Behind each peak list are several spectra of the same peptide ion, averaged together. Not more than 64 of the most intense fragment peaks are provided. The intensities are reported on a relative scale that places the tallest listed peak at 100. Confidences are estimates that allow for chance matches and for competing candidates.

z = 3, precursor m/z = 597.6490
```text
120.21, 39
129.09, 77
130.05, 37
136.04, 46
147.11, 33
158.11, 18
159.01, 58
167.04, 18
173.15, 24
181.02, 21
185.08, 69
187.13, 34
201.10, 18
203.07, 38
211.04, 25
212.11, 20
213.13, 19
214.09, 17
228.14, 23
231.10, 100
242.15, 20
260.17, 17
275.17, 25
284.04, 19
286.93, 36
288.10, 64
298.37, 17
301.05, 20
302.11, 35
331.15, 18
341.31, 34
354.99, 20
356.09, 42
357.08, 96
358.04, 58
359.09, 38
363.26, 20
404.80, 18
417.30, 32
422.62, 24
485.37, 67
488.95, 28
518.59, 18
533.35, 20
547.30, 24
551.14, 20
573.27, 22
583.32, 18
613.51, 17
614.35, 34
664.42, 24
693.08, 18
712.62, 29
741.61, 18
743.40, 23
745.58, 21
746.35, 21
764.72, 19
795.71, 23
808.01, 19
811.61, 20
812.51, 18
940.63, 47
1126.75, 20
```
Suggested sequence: DDADFTWEVVKPLKK, probability 99%
Calculated mass: 1789.9251 Da | Order taken from the database: D4-F5, P12-L13
Fragment assignments: 120.21 Imm-F | 129.09 y1-H2O | 147.11 y1 | 159.01 Imm-W | 203.07 a2 | 231.10 b2 | 275.17 y2 | 284.04 b3-H2O | 302.11 b3 | 417.30 b7-H2O^2+ or b4 | 485.37 y4 | 613.51 y5 | 614.35 y10^2+ | 712.62 y6 | 745.58 y12^2+ | 811.61 y7 | 940.63 y8 | 1126.75 y9

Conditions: The specimen is from Zea mays. Fragmentation mode: HCD. Fragment masses are of low resolution, good to about 0.5 m/z.